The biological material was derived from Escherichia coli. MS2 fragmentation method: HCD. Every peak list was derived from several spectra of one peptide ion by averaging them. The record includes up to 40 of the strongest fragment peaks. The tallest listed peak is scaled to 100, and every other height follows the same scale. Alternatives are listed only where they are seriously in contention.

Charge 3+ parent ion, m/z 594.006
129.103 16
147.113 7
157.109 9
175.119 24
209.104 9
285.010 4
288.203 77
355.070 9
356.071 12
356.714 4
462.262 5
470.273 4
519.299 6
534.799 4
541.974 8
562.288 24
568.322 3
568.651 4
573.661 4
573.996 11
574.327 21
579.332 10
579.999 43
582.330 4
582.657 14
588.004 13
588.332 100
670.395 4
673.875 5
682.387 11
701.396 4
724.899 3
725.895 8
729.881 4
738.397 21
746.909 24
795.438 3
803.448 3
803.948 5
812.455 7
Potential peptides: {"RVQTARPNRINGEIR": 0.99}
Molecular formula: C73H130N30O22
Calculated mass: 1778.9976 Da
Share of listed intensity explained: 40%
Organism: Escherichia coli
Order not fixed by the main ion series: V2-R6, P7-N8, I10-G12
Assigned peaks:
157.109,y1-H2O
175.119,y1
288.203,y2
356.714,b6²⁺
462.262,b8²⁺
534.799,y9²⁺
541.974,y14³⁺
588.004,precursor-H2O³⁺
673.875,b12-NH3²⁺
682.387,b12²⁺
701.396,y6
738.397,b13-NH3²⁺
746.909,b13²⁺
803.448,b14²⁺
803.948,y14-NH3²⁺
812.455,y14²⁺